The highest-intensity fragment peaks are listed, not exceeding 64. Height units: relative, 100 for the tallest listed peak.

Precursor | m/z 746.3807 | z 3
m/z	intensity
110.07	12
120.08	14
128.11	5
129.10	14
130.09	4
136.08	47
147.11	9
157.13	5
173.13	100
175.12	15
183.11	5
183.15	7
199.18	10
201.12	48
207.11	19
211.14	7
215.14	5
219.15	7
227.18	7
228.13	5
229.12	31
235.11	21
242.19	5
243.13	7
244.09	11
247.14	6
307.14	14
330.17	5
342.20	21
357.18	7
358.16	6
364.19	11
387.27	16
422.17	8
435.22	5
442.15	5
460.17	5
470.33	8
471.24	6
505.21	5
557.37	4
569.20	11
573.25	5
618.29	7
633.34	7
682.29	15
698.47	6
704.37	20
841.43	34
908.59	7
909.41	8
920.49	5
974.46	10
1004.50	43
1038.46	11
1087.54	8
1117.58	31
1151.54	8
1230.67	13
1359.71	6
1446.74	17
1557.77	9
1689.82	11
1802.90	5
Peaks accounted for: [(110.07, "Imm-H"), (136.08, "Imm-Y"), (173.13, "a2+"), (175.12, "y1+"), (183.11, "b2-H2O+"), (199.18, "internal II-CO"), (201.12, "b2+"), (207.11, "internal YA-CO"), (215.14, "internal EI-CO"), (227.18, "internal II"), (229.12, "internal LD"), (235.11, "internal YA"), (243.13, "internal EI"), (244.09, "internal DQ"), (330.17, "internal SEI"), (357.18, "internal LDQ"), (364.19, "b3+"), (387.27, "y3+"), (435.22, "b4+"), (460.17, "internal DQSE"), (633.34, "y5+"), (704.37, "y6+"), (841.43, "y7+"), (1004.50, "y8+"), (1117.58, "y9+"), (1230.67, "y10+"), (1359.71, "y11+"), (1446.74, "y12+"), (1557.77, "y13-NH3+"), (1689.82, "y14+"), (1802.90, "y15+")]
Possible peptides:
  TVYALDQSEIIYHAMDIVR (99%)
Mods: none; Theoretical neutral mass: 2236.1198 Da; Precursor error: +0.2 ppm; Matched intensity: 69%; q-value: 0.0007; Observed mass: 2236.120 Da; Residues whose order the peaks leave open: T1-V2, D6-Q7, M15-D16, I17-V18

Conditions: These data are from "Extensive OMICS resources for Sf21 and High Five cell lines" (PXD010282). The study's record names Spodoptera frugiperda and Trichoplusia ni. The sample: strain: Sf21; material: cells; extract: tryptic peptides, high pH reversed-phase prefractionated; method: MaxQuant Andromeda peak list, HCD FTMS. Protein digestion was performed with trypsin. Peaks come from MaxQuant's processed lists, in which most multiply charged fragments are given as 1+.